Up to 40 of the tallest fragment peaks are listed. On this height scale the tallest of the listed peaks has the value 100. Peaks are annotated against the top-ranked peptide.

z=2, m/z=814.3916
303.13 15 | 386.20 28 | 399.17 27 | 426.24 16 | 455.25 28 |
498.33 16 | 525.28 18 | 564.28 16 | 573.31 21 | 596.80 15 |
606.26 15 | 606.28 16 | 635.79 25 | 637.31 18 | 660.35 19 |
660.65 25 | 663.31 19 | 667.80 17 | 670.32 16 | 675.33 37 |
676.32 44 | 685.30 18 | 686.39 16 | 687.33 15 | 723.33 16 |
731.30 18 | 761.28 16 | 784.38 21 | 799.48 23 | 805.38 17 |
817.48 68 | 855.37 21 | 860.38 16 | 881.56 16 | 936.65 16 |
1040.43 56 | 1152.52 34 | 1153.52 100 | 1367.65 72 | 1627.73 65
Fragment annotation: 723.33 -> b6; 1040.43 -> b9 +MAD; 1153.52 -> b10 +I; 1367.65 -> b12 +LT; 675.33 -> b12-H2O++; 805.38 -> prec-H2O++
Candidate: SHPC(+57.02)QIMADILTIE
Est. probability: 70%

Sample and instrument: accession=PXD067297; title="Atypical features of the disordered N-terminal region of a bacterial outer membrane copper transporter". The specimen is from Caulobacter vibrioides NA1000. Protease for the digest: trypsin. Acquisition instrument: timsTOF Pro.